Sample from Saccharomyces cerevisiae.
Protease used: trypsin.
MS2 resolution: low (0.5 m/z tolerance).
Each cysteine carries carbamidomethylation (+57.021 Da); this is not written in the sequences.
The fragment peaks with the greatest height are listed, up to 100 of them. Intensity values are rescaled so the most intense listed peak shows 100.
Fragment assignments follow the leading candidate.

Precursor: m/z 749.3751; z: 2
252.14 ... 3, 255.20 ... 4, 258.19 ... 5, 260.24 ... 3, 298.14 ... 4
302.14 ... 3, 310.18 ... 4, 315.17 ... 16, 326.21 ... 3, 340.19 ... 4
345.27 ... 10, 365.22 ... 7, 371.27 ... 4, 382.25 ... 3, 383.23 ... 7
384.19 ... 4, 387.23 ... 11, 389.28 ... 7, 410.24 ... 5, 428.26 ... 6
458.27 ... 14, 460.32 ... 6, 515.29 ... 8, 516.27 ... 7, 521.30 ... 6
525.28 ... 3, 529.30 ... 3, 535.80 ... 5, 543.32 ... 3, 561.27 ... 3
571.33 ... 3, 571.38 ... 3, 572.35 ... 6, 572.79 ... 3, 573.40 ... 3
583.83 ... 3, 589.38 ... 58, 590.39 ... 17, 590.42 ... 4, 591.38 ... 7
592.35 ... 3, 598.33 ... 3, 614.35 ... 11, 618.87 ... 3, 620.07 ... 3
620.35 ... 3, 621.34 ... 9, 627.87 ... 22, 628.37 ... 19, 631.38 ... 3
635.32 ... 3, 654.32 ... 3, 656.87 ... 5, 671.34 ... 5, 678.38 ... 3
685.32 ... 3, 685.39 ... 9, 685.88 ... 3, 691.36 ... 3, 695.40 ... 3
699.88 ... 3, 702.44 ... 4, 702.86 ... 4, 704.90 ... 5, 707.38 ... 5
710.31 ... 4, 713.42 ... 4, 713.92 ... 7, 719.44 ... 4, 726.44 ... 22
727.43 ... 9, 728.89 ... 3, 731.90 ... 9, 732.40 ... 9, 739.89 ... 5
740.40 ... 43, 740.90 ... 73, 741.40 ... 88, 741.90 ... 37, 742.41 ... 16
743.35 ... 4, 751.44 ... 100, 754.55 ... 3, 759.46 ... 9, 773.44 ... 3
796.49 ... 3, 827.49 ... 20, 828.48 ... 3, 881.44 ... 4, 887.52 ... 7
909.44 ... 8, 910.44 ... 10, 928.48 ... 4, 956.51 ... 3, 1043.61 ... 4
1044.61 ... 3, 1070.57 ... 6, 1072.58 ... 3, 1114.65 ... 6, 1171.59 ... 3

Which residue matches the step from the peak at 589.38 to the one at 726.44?
Taking the difference yields 137.06, in agreement with histidine (H), residue mass 137.06.

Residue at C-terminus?
Arginine, i.e. R.

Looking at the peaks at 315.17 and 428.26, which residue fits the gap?
Peak-to-peak difference 113.09; matches leucine or isoleucine (L/I), residue mass 113.08.

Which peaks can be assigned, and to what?
y3 +GIR 345.27, y5 +PF 589.38, y6 +H 726.44, y7 +T 827.49, y8 +E 956.51, y9 +N 1070.57, y11++ +AI 627.87, y12++ +D 685.39, b3 +QDA 315.17, b4 +I 428.26, b6 +NE 671.34, b8 +TH 909.44, y5-H2O 571.33, y5-NH3 572.35, b3-NH3 298.14, b4-H2O 410.24, b5-NH3 525.28, b6-NH3 654.32, prec-H2O++ 740.40, y5 isotope 590.39, y6 isotope 727.43, y7 isotope 828.48

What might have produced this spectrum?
{"QDAINETHPFGIR": 0.99}

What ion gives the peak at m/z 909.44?
Ion b8 is the peak at m/z 909.44: the first 8 residues (QDAINETH), charge 1+.

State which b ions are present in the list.
b3, b4, b6 and b8.

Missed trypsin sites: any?
Zero missed sites.

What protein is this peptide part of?
Low affinity vacuolar monovalent cation/H(+) antiporter (VNX1, P42839), residues 192 to 204.